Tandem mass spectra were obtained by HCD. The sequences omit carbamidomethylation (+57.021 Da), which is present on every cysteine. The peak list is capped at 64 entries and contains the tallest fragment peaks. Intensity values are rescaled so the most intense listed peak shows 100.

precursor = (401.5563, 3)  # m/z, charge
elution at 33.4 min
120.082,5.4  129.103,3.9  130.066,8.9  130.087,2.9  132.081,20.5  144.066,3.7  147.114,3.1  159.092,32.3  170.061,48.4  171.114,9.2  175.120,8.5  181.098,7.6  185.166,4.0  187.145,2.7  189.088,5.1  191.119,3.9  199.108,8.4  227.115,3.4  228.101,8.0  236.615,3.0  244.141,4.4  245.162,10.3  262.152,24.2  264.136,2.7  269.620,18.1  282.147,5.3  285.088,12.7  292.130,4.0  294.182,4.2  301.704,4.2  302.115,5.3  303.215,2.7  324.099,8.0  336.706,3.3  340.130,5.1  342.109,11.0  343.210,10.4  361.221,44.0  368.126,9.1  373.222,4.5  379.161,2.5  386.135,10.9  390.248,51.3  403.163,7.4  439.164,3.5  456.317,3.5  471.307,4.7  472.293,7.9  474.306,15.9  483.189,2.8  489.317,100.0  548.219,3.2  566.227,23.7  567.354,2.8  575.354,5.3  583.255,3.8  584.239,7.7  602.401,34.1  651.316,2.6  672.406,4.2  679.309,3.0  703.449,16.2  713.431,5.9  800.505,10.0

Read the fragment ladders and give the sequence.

The 3+ precursor ion, m/z 401.5563, has neutral mass 1201.647 Da.

We read the y series from the C-terminus, starting from water plus a proton (19.018):
y1 147.114: +128.096 = K
y2 303.215: +156.101 = R
y3 390.248: +87.033 = S
y4 489.317: +99.069 = V
y5 602.401: +113.084 = L/I
y6 703.449: +101.048 = T
y7 800.505: +97.056 = P
What remains between the final y ion and the whole peptide (MH+)? 402.15 = a stretch of undetermined residues

The b ions, taken from the N-terminus, build up from a proton (1.007):
b2 302.115: +301.108 = a gap consistent with D + W
b3 403.163: +101.048 = T

What the steps support is (301.108 Da)TPTLVSRK; they leave the rest open. I and L are not distinguished.

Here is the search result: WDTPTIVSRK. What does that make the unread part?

WD accounts for the 301.108 gap (calc. 301.106).
Whole peptide: calculated 1201.646 Da, measured 1201.647.

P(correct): 99%
Fragment annotation: 129.103: y(1)-H2O, 130.087: y(1)-NH3, 147.114: y(1), 159.092: Imm-W, 171.114: internal-TP-CO, 181.098: internal-TP-H2O, 199.108: internal-TP, 244.141: internal-SR, 245.162: y(4)++, 301.704: y(5)++, 302.115: b(2), 303.215: y(2), 343.210: internal-VSR, 373.222: y(3)-NH3, 390.248: y(3), 403.163: b(3), 471.307: y(4)-H2O, 472.293: y(4)-NH3, 489.317: y(4), 583.255: b(5)-H2O, 602.401: y(5), 703.449: y(6), 800.505: y(7)